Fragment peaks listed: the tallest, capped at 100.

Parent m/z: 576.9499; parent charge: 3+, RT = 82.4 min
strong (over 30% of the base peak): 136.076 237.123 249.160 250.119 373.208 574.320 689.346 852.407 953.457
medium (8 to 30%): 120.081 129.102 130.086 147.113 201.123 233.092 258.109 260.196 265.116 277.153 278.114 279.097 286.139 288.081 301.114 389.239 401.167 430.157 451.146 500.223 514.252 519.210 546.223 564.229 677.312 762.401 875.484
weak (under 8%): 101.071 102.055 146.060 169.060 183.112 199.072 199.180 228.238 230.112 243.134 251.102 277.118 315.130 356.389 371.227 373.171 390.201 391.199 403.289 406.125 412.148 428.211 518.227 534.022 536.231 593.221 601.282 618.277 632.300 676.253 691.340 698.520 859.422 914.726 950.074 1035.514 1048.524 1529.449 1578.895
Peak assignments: [(147.113, "y1 +K"), (260.196, "y2 +I"), (389.239, "y3 +E"), (574.320, "y5 +GQ"), (689.346, "y6 +D"), (852.407, "y7 +Y"), (953.457, "y8 +T"), (277.153, "b2 +LY"), (564.229, "b5 +DGD"), (677.312, "b6 +L"), (129.102, "y1-H2O"), (130.086, "y1-NH3"), (371.227, "y3-H2O"), (546.223, "b5-H2O"), (859.422, "b8-H2O"), (249.160, "a2"), (536.231, "a5"), (183.112, "internal VT-H2O"), (201.123, "internal VT"), (230.112, "internal QE-CO"), (237.123, "internal TY-CO"), (243.134, "internal EI"), (251.102, "internal YD-CO"), (258.109, "internal QE"), (265.116, "internal TY"), (279.097, "internal YD"), (286.139, "internal GDL"), (288.081, "internal DGD"), (301.114, "internal DGQ"), (315.130, "internal GQE"), (401.167, "internal DGDL"), (428.211, "internal GQEI"), (430.157, "internal DGQE"), (451.146, "internal YDGD"), (101.071, "Imm-Q"), (102.055, "Imm-E"), (136.076, "Imm-Y")]
Leading candidate: LYDGDLVTYDGQEIK
Conf.: very strong, 99%
Alternative assignments: n/a
Modifications: none; Elemental formula: C77H117N17O28; Share of listed intensity explained: 68%; Bonds covered: 10 of 14; Stretches of unproven order: L1-Y2, D3-D5, G11-Q12

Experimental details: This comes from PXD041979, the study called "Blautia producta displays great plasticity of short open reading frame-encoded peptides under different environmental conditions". Organism: Blautia producta ATCC 27340 = DSM 2950. Conditions of this sample: strain: DSM 2950; genome: CP039126; material: cells; time: exponential phase; medium: YCFA; extract: low-molecular-weight fraction, basic depletion (ACN/TEAB). The digestion used trypsin. Fragmentation: HCD.